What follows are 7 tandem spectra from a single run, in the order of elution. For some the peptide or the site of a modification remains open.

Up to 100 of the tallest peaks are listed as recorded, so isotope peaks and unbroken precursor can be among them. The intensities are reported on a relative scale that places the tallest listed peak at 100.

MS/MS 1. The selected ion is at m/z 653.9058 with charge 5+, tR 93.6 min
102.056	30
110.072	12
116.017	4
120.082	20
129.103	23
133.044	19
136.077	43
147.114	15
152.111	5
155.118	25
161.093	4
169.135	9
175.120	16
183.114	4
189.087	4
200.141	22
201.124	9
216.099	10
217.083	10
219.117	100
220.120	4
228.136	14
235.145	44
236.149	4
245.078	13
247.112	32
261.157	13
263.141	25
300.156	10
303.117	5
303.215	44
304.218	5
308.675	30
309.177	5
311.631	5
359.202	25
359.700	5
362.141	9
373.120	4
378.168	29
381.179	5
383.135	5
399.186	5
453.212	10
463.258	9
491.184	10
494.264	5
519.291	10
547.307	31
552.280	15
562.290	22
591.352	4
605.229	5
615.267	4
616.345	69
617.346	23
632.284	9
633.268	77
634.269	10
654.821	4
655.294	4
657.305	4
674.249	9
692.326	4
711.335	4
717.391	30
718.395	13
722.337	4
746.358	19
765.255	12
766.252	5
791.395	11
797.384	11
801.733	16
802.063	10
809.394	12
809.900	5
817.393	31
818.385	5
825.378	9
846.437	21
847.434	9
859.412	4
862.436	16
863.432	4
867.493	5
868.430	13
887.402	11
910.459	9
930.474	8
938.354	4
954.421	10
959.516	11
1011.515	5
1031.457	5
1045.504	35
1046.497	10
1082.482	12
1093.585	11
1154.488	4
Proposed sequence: M(ox)VDENC(cam)VGFDHTVKPVSDMELETPTDKR
Estimated probability: 99%
Interpreted peaks: a2 at 219.117, y5 at 616.345, y2 at 303.215, b2 at 247.112, y5(2+) at 308.675, y6 at 717.391, imm(E) at 102.056, y6(2+) at 359.202, y5 isotope at 617.346, y7 at 846.437, imm(F) at 120.082, imm(C(cam)) at 133.044, y1 at 175.120, y6 isotope at 718.395, imm(H) at 110.072, y14(2+) at 809.394, b6 at 765.255, y8 at 959.516, b4 at 491.184, y4 at 519.291, int(TPT) at 300.156, int(DHTV) at 453.212, y7 isotope at 847.434, b3 at 362.141, y2(2+) at 152.111, int(PVSD) at 399.186, b5 at 605.229, b6 isotope at 766.252, y5(2+) isotope at 309.177, y2 isotope at 304.218, y14(2+) isotope at 809.900, y12(2+) at 711.335, b2-CH4SO at 183.114, a2 isotope at 220.120

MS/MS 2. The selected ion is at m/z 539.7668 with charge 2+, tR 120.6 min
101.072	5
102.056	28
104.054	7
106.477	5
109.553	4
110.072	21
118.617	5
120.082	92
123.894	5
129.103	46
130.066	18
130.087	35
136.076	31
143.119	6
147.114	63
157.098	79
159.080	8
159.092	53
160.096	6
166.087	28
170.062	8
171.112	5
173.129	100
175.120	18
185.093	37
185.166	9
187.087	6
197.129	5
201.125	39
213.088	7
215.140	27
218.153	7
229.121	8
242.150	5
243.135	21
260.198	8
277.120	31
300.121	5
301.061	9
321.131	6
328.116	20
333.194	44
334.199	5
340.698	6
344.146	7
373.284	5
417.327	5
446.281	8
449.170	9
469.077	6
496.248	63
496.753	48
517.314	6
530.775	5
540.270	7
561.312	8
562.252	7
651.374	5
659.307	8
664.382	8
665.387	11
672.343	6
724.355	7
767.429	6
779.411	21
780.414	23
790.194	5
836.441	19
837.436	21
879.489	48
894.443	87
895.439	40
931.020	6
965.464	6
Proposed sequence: SPN(deam)DFALWK
Estimated probability: 99%
Interpreted peaks: imm(F) at 120.082, y7 at 894.443, a2 at 157.098, y8(2+) at 496.248, y1 at 147.114, imm(W) at 159.092, y8(2+) isotope at 496.753, y1-H2O at 129.103, y2 at 333.194, y7 isotope at 895.439, b2 at 185.093, y1-NH3 at 130.087, y6 at 779.411, int(PN(deam)D) at 328.116, int(N(deam)DFA) at 449.170, y5 at 664.382, int(PN(deam)DFAL) at 659.307, y3 at 446.281, int(PN(deam)) at 213.088, imm(W) isotope at 160.096, y4 at 517.314, b3 at 300.121, y2 isotope at 334.199

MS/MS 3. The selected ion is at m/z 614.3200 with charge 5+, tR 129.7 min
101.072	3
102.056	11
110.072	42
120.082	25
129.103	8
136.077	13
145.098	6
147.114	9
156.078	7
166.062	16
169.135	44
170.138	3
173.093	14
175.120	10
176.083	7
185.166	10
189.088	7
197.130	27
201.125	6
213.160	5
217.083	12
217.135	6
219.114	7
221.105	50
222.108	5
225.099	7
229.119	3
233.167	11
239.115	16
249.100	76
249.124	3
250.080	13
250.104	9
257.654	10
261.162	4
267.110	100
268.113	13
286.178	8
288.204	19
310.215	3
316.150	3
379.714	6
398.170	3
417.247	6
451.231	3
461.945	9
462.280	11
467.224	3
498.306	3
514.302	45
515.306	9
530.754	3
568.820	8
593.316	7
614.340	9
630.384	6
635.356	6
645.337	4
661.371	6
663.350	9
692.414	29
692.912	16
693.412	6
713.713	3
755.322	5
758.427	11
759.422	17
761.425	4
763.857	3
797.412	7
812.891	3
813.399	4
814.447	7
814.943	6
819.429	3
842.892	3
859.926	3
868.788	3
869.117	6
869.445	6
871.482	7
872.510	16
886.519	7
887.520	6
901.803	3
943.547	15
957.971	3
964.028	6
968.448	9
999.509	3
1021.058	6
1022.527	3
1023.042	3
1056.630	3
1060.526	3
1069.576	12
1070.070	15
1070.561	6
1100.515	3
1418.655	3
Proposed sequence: EHPVIESHPDNALEDLRLDKPFPELR isolated at M+1
Estimated probability: 45%
Alternative assignments: EHPVIESHPDN(deam)ALEDLRLDKPFPELR 40%
Interpreted peaks under the best match: b2 at 267.110, b2-H2O at 249.100, y4 at 514.302, int(PV-CO) at 169.135, imm(H) at 110.072, y11(2+) at 692.414, int(PV) at 197.130, imm(F) at 120.082, y2 at 288.204, y11(2+) isotope at 692.912, a2 at 239.115, y18(2+) isotope at 1070.070, b2 isotope at 268.113, int(ES) at 217.083, y18(2+) at 1069.576, y11(3+) isotope at 462.280, y6 at 758.427, a1 at 102.056, int(VI-CO) at 185.166, y4(2+) at 257.654, y1 at 175.120, int(PVIESH) at 663.350, y11(3+) at 461.945, y4 isotope at 515.306, b2-H2O isotope at 250.104, y7 at 886.519, y13(2+) at 814.447, int(SH) at 225.099, int(ES-CO) at 189.088, y6(2+) at 379.714, y22(3+) isotope at 869.117, y13(2+) isotope at 814.943, y7 isotope at 887.520, y3 at 417.247, int(DL-CO) at 201.125, y5 at 661.371, y22(3+) 2nd isotope at 869.445, y11(2+) 2nd isotope at 693.412, int(VI) at 213.160, int(PVI) at 310.215, int(DLRL) at 498.306, int(DL) at 229.119, y23(3+) at 901.803, int(IESH) at 467.224, int(PV-CO) isotope at 170.138, int(PDNA) at 398.170, y22(3+) at 868.788

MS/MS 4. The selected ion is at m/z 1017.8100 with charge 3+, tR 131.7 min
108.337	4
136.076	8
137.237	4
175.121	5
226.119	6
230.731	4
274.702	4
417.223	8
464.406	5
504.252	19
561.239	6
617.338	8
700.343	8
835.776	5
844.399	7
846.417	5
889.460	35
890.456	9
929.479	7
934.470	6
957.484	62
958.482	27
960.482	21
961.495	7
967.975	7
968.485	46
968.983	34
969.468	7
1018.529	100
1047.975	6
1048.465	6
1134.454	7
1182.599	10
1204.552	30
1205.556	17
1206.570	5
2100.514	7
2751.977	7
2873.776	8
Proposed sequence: SGAHSFISGLPQGYDTEVDEAGSQLSGGQR isolated at M+1
Estimated probability: 65%
Alternative assignments: SGAHSFISGLPQ(deam)GYDTEVDEAGSQLSGGQR 20%
Interpreted peaks under the best match: b10 at 957.484, y9 at 889.460, y12 at 1204.552, b10 isotope at 958.482, y10 at 960.482, y5 at 504.252, y12 isotope at 1205.556, b12 at 1182.599, y9 isotope at 890.456, b7 at 700.343, imm(Y) at 136.076, y4 at 417.223, y6 at 617.338, b9 at 844.399, y28(3+) at 969.468, int(PQ) at 226.119, y12 2nd isotope at 1206.570, y1 at 175.121

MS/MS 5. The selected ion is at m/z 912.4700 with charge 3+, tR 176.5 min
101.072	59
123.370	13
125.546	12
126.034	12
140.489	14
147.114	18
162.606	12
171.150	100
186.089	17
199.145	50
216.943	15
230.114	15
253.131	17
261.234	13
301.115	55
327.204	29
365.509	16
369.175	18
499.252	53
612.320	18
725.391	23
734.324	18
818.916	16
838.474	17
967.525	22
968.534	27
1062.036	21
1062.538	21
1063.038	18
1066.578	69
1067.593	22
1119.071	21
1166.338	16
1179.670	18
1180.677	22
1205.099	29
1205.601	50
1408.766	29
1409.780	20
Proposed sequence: VVQGDIGEAN(deam)EDVTQIVEILHSGPSK
Estimated probability: 65%
Alternative assignments: VVQGDIGEANEDVTQ(deam)IVEILHSGPSK 10%; VVQGDIGEANEDVTQIVEILHSGPSK isolated at M+1 10%
Interpreted peaks under the best match: a2 at 171.150, y10 at 1066.578, imm(Q) at 101.072, int(QGD) at 301.115, b5 at 499.252, y23(2+) isotope at 1205.601, b2 at 199.145, y23(2+) at 1205.099, b3 at 327.204, y13 at 1408.766, y7 at 725.391, y11 isotope at 1180.677, y9 at 967.525, y21(2+) at 1119.071, y13 isotope at 1409.780, y6 at 612.320, y1 at 147.114, y11 at 1179.670, int(QG) at 186.089, y8 at 838.474, int(TQ) at 230.114

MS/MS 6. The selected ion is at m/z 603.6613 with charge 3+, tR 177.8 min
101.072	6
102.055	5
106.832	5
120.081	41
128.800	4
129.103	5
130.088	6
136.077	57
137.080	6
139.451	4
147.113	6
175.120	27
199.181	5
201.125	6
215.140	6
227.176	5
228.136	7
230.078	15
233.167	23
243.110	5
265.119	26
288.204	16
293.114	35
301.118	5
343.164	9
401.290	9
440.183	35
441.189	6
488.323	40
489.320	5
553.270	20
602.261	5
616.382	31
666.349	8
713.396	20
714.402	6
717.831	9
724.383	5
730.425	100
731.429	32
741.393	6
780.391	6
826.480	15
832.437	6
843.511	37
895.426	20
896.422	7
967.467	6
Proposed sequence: YEFILNDALNQSIIR
Estimated probability: 99%
Interpreted peaks: y6 at 730.425, imm(Y) at 136.077, imm(F) at 120.081, y4 at 488.323, y7 at 843.511, b3 at 440.183, b2 at 293.114, y6 isotope at 731.429, y5 at 616.382, y1 at 175.120, a2 at 265.119, b7 at 895.426, b4 at 553.270, y6-NH3 at 713.396, y2 at 288.204, y7-NH3 at 826.480, int(ND) at 230.078, y3 at 401.290, int(LND) at 343.164, b5 at 666.349, b7 isotope at 896.422, int(LN) at 228.136, imm(Q) at 101.072, b3 isotope at 441.189, b6 at 780.391, y6-NH3 isotope at 714.402, imm(Y) isotope at 137.080, int(SI) at 201.125, int(IL) at 227.176, int(IL-CO) at 199.181, int(NQ) at 243.110, int(NDA) at 301.118, imm(E) at 102.055

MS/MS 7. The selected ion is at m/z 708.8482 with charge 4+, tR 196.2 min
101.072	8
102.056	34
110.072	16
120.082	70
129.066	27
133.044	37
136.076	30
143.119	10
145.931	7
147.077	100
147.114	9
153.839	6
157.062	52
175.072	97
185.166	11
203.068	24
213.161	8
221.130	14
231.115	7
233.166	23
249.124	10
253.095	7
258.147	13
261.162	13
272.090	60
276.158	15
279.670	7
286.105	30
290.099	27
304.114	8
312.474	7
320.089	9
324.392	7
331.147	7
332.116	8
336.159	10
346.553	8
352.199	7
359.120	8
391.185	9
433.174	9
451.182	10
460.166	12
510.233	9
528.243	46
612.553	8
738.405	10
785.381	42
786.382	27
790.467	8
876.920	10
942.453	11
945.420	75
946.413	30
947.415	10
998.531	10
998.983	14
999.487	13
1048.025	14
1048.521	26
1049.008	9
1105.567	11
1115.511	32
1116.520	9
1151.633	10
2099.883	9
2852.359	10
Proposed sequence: SSDSTFLVLMSHGILEGIC(cam)GTVHDEK
Estimated probability: 90%
Interpreted peaks: a2 at 147.077, b2 at 175.072, y8 at 945.420, imm(F) at 120.082, b3-H2O at 272.090, b2-H2O at 157.062, y4 at 528.243, y7 at 785.381, imm(C(cam)) at 133.044, imm(E) at 102.056, y10 at 1115.511, int(DST-H2O) at 286.105, y7 isotope at 786.382, b3 at 290.099, y19(2+) isotope at 1048.521, int(SD) at 203.068, int(FL-CO) at 233.166, imm(H) at 110.072, y2 at 276.158, y19(2+) at 1048.025, int(TF-CO) at 221.130, y2-H2O at 258.147, int(FL) at 261.162, b5-H2O at 460.166, int(LV-CO) at 185.166, int(TF) at 249.124, int(DSTF) at 451.182, int(STF) at 336.159, y1 at 147.114, y4-H2O at 510.233, y10 isotope at 1116.520, y3 at 391.185, b4-H2O at 359.120, int(LV) at 213.161, int(DST) at 304.114, int(TF-H2O) at 231.115, int(HD) at 253.095, int(GIC(cam)) at 331.147

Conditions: organism=Homo sapiens. Sample details: strain: HMEC; material: cell line. The peptides come from proteins digested with trypsin. For these spectra the fragmentation method was HCD.